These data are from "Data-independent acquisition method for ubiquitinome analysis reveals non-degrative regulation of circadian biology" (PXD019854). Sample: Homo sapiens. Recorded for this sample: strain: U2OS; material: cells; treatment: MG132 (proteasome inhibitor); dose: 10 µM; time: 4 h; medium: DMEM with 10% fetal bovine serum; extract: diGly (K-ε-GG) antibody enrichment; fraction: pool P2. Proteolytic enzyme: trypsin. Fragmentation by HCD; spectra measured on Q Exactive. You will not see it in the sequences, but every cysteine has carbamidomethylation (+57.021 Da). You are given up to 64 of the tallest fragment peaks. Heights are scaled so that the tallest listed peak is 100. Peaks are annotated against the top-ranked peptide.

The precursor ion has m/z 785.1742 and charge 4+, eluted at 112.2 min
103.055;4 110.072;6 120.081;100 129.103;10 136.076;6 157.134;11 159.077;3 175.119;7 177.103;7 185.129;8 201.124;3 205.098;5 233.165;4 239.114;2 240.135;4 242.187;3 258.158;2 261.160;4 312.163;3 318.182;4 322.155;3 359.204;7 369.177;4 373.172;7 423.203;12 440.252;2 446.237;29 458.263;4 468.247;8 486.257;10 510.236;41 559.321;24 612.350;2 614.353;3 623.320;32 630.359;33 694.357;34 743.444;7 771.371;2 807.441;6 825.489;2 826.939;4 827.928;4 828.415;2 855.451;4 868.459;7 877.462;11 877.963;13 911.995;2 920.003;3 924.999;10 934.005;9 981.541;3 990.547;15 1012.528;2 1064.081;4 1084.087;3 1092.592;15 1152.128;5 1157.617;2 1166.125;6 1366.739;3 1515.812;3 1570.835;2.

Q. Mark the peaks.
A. 175.119 y1 +R | 322.155 y2 +M[Oxidation] | 423.203 y3 +T | 510.236 y4 +S | 623.320 y5 +L | 312.163 y5^2 | 694.357 y6 +A | 807.441 y7 +L | 159.077 b2 +GT | 373.172 b4 +VD | 486.257 b5 +L | 614.353 b6 +K | 1012.528 b10 | 1515.812 b14 | 826.939 b15^2 +H | 877.462 b16^2 +T | 934.005 b17^2 +I | 990.547 b18^2 +L | 1064.081 b19^2 +F | 1092.592 b20^2 +G | 1166.125 b21^2 +F | 258.158 y2-64 | 359.204 y3-64 | 446.237 y4-64 | 559.321 y5-64 | 630.359 y6-64 | 743.444 y7-64 | 240.135 b3-18 | 468.247 b5-18 | 868.459 b16-18^2 | 924.999 b17-18^2 | 981.541 b18-18^2 | 1084.087 b20-17^2 | 1157.617 b21-17^2 | 458.263 a5 | 157.134 internal LA-28 | 177.103 internal FG-28 | 185.129 internal LA | 201.124 internal TV | 205.098 internal FG | 233.165 internal LF-28 | 239.114 internal HT | 242.187 internal LK | 261.160 internal LF | 318.182 internal LFG | 110.072 immonium H | 120.081 immonium F | 136.076 immonium Y | 877.963 b16^2+i

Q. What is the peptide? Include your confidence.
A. GTVDLKPETAYNLIHTILFGFLALSTM[Oxidation]R (near certain)

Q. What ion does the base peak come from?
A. m/z 120.081 is assigned as immonium F, that is, the immonium ion of phenylalanine.

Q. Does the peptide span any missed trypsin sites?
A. There are none.

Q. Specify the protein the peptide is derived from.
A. Protein C-mannosyl-transferase DPY19L3 (DPY19L3, Q6ZPD9), residues 455 to 482.

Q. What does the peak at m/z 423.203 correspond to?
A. It is y3 at m/z 423.203: the last 3 residues (TMR), charge 1+.